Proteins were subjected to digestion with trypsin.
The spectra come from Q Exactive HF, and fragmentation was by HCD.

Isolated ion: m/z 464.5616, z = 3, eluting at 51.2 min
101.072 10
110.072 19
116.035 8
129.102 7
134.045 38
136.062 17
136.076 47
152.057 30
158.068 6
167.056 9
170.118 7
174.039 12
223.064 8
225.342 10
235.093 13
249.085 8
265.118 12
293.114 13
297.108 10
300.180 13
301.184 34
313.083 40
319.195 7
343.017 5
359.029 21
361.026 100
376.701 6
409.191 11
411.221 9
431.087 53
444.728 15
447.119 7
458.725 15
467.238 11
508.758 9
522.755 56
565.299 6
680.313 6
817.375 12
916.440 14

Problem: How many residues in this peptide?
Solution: It contains 11 residues.

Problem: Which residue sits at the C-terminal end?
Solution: Aspartate [D].

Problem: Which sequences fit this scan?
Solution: YELHHHVQITD (high)

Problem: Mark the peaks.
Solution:
b8++ 522.755
imm Y 136.076
y1 134.045
imm H 110.072
b7++ 458.725
b7 916.440
y2 235.093
b2 293.114
b6 817.375
a2 265.118
b6++ 409.191
imm Q 101.072
y1-H2O 116.035
b5 680.313

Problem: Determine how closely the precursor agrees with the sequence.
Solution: We calculate m/z 464.5616, so the error is 0.0 ppm.

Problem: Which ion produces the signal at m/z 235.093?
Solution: Peak m/z 235.093 -> y2: the last 2 residues (TD), charge 1+.

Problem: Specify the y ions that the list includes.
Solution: y1 and y2.

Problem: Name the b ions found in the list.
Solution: b2, b5, b6, b7 and b8.